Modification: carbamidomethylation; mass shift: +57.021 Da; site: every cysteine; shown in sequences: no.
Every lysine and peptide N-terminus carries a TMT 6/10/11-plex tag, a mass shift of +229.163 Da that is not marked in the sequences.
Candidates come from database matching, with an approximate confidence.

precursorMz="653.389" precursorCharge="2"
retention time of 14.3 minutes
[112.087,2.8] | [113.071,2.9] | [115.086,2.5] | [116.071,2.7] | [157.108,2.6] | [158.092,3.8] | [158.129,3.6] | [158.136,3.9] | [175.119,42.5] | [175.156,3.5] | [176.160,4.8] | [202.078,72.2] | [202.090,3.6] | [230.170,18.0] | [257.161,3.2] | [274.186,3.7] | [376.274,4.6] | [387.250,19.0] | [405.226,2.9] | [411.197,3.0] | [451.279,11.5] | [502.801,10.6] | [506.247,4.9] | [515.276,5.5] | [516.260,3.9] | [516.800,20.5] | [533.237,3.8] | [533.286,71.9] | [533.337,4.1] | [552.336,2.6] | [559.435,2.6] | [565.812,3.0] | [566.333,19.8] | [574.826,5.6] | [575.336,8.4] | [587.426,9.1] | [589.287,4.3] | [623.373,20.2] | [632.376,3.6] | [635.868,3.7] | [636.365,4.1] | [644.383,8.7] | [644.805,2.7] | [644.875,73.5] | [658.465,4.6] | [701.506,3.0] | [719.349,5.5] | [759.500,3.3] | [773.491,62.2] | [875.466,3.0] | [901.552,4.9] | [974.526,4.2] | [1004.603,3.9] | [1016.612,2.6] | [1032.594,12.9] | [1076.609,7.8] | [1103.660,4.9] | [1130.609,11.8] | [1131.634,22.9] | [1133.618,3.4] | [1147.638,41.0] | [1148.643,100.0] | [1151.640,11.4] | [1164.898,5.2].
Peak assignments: 112.087 Imm-R-NH3; 157.108 y1-H2O+; 158.092 y1-NH3+; 175.119 y1+; 230.170 cleaved tag; 257.161 y2-NH3+; 274.186 y2+; 405.226 y3+; 451.279 b4++; 515.276 y4-H2O+; 516.260 y4-NH3+; 516.800 b5++; 533.286 y4+; 559.435 a1+; 566.333 b6++; 587.426 b1+; 644.383 prec-H2O++; 644.875 prec-NH3++; 658.465 b2+; 719.349 y6+; 773.491 b3+; 901.552 b4+; 1004.603 a5+; 1032.594 b5+
Peptide: KAN(deam)QMVR
P(correct): 0.99
Runners-up: -
Mods: deamidation on N3
Elemental formula: C50[13C]8H102N14[15N]2O15S
Observed mass: 1304.763 Da
Residues the ladder does not order: none

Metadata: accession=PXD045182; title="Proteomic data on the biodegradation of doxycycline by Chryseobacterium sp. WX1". The sample comes from Chryseobacterium sp. P567. Digested with trypsin. Instrument and fragmentation method: Orbitrap Exploris 480, HCD.